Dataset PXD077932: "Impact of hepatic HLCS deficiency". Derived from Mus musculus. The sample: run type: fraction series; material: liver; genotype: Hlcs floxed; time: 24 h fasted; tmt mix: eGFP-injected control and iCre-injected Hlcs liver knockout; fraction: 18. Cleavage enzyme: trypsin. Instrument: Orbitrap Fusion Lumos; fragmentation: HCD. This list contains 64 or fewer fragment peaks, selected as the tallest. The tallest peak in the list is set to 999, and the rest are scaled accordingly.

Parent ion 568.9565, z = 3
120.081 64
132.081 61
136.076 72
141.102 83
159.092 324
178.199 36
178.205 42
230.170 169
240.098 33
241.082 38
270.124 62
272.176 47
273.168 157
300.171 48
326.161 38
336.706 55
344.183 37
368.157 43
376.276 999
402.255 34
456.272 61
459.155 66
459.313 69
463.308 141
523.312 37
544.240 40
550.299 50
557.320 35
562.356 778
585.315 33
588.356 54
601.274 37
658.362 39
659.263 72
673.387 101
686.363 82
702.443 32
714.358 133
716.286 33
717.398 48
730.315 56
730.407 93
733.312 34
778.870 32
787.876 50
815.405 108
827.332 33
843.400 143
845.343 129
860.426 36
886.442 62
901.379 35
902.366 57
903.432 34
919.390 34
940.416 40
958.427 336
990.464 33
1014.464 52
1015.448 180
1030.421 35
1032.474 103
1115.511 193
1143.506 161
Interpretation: LWREEEDGQWK[+229.1629] (confidence 99%)
Chemical formula: C74[13C]4H114N19[15N]O23
Calculated monoisotopic mass: 1703.8470 Da
Precursor mass error: +0.4 ppm
Share of listed intensity explained: 67%
Species: Mus musculus
Observed mass: 1703.848 Da
Residues the ladder does not order: L1-W2
Matched peaks:
376.28  y1
562.36  y2
300.17  b2
456.27  b3
585.32  b4
714.36  b5
843.40  b6
958.43  b7
1015.45  b8
1143.51  b9
273.17  y2-NH3^2
673.39  y3-NH3
730.41  y4-NH3
787.88  y10-NH3^2
940.42  b7-H2O
272.18  a2
557.32  a4
686.36  a5
815.41  a6
1115.51  a9
544.24  int. REEE
601.27  int. WREE
159.09  imm. W
230.17  cleaved tag